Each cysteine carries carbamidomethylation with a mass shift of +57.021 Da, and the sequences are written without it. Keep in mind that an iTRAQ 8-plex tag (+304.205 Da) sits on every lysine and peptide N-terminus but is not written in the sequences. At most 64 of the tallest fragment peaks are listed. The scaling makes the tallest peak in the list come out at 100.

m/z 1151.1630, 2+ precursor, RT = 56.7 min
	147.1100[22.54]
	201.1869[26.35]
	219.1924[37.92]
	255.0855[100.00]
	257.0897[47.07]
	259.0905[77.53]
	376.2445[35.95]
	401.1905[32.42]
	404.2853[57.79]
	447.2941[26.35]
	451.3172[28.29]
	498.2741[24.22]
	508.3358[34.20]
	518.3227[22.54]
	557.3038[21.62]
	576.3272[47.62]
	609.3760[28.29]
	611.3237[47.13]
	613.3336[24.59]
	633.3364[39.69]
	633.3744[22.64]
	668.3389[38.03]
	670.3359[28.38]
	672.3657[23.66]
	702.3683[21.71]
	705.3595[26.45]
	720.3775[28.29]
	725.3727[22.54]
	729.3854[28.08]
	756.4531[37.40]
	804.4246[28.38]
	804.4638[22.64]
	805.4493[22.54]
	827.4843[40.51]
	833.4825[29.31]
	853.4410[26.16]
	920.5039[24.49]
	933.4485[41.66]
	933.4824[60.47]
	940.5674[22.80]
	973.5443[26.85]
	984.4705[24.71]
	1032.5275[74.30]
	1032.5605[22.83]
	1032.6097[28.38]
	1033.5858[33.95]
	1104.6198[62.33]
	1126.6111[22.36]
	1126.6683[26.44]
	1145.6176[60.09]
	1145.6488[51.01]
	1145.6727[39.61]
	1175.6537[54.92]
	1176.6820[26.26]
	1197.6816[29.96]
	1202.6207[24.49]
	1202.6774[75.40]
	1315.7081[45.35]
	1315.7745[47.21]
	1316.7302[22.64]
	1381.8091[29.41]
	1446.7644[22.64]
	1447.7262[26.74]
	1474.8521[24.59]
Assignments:
b1+ 376.2445
b2+ 447.2941
y1+ 451.3172
y2+ 508.3358
b3+ 518.3227
y3+ 609.3760
b5-H2O+ 702.3683
b5+ 720.3775
y4+ 756.4531
y5+ 827.4843
b6+ 833.4825
b7+ 920.5039
y6+ 940.5674
b8-H2O+ 973.5443
b9+ 1104.6198
y7+ 1126.6683
b10+ 1175.6537
y8+ 1197.6816
y10+ 1381.8091
Peptide: AAADSLSALAWIAFTGK 99%
Calculated mass: 2300.2990 Da; Precursor error: +5.4 ppm; Intensity explained: 27%; Cleavages seen: 14 of 16; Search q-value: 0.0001; Measured neutral mass: 2300.311 Da

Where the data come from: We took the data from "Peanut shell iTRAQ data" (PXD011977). The sample comes from Arachis hypogaea. Sample conditions: run type: fraction series; material: shell; extract: high-pH reversed-phase peptide fraction; itraq channels: mixed treatment conditions. The protease used was trypsin. These spectra were measured on TripleTOF 5600.